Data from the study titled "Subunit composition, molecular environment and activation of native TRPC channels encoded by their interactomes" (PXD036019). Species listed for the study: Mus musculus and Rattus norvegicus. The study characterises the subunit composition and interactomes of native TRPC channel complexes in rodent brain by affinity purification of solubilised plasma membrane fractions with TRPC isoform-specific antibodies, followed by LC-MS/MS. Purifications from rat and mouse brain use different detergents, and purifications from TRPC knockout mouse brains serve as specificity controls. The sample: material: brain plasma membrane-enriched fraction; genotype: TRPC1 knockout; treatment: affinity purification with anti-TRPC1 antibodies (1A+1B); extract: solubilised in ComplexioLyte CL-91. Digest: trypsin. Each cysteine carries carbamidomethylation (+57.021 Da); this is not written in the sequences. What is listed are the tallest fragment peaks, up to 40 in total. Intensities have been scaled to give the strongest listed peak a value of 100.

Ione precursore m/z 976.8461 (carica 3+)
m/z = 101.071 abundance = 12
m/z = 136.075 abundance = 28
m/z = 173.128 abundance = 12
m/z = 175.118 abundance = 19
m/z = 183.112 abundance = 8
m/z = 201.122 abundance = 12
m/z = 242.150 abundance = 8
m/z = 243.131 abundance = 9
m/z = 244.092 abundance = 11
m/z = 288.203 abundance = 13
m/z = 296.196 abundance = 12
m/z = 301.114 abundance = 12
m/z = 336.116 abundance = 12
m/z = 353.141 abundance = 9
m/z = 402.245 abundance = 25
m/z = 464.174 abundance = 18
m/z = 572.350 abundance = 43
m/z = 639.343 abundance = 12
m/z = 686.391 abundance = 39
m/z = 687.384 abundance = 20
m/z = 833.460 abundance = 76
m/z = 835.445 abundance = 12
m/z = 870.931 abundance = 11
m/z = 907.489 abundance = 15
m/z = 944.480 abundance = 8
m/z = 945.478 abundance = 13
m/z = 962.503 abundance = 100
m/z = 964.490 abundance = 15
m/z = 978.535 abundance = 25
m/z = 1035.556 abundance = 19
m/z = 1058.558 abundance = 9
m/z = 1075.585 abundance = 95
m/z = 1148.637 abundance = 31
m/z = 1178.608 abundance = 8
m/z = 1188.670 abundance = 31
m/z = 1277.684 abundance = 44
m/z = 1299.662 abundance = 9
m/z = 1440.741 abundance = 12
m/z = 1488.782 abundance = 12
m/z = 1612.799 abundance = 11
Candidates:
1) VTLGSIAHQAGLEYGDQLLEFNGINLR	0.99
Modified residues: none; Theoretical neutral mass: 2927.5141 Da; Precursor mass error: +0.8 ppm; Explained intensity: 93%; Bond coverage: 17 of 26; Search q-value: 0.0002; Protein: Disks large homolog 5 (Dlg5, E9Q9R9); Position in protein: 1377-1403; Measured neutral mass: 2927.516 Da
Explained peaks:
101.071 Q immonium
136.075 Y immonium
173.128 a2
175.118 y1
183.112 b2-H2O
201.122 b2
242.150 int(QL)
243.131 int(LE)
244.092 int(DQ)
288.203 y2
296.196 b3-H2O
301.114 int(GDQ)
336.116 int(YGD)
402.245 y3
464.174 int(YGDQ)
572.350 y5
639.343 b13++
686.391 y6
687.384 y6 M+1
833.460 y7
870.931 b17++
907.489 b9
945.478 y8-NH3
962.503 y8
978.535 b10
1035.556 b11
1058.558 y9-NH3
1075.585 y9
1148.637 b12
1188.670 y10
1277.684 b13
1440.741 b14
1488.782 y13
1612.799 b16